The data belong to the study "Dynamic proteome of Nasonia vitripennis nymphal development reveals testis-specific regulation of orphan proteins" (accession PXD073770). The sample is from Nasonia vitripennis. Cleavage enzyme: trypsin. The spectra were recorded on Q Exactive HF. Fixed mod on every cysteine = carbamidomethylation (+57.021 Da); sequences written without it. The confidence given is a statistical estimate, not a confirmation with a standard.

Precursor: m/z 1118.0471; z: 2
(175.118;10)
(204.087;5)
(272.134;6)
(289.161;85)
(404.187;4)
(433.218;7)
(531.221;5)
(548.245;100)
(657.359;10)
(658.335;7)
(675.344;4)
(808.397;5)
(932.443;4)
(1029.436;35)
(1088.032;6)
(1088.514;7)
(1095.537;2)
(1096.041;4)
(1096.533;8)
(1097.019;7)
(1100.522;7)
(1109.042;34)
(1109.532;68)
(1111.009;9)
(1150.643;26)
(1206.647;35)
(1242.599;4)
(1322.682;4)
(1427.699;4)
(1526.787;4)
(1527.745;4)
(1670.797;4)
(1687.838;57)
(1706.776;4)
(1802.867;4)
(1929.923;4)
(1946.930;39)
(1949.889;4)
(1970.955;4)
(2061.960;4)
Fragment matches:
y1 175.118
y2-17 272.134
y2 289.161
y3 404.187
b3 433.218
b4-17 531.221
b4 548.245
y7 808.397
b8 1029.436
parent-18(2+) 1109.042
parent-17(2+) 1109.532
y11 1206.647
b12 1427.699
y15-17 1670.797
y15 1687.838
y16 1802.867
b17 1946.930
y18-17 2061.960
Peptide call: RFEDHTQDVLSVAFSVDNR
Estimated probability: 0.90
Modified residues: none; Theoretical neutral mass: 2234.0716 Da; Error: +3.6 ppm; Backbone bonds with an ion: 7 of 18; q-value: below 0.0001; Protein match: Small ribosomal subunit protein RACK1 (100117752, A0A7M7QRJ8); Protein positions: 100-118; Organism: Nasonia vitripennis